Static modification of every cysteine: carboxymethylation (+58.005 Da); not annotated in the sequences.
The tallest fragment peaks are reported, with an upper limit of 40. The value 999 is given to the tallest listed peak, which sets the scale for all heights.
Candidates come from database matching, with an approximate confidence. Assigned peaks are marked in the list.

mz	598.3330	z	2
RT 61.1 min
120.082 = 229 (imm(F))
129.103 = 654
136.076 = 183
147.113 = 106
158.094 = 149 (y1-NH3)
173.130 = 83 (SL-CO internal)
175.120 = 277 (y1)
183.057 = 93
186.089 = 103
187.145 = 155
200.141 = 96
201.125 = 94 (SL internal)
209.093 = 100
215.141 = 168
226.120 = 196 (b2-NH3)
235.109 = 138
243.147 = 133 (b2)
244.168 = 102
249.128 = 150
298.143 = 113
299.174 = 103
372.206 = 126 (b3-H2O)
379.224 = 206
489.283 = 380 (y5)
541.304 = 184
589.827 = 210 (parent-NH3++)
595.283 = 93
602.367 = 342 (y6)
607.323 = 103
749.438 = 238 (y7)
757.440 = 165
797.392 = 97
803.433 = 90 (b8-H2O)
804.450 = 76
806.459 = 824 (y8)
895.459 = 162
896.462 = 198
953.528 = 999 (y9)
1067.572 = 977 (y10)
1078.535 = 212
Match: KNFGFLGGSLR, 99%
Modified residues: none
Formula: C55H86N16O14
Backbone bonds with an ion: 7 of 10
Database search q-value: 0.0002
Residues the ladder does not order: G7-L10

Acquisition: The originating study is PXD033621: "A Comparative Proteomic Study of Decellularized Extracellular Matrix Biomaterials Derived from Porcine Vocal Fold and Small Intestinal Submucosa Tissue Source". Source organism: Sus scrofa. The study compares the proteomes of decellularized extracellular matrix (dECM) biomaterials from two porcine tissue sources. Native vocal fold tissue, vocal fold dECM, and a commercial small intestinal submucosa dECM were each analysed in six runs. Proteins were subjected to digestion with trypsin. Measurements were performed with Orbitrap Fusion as the instrument.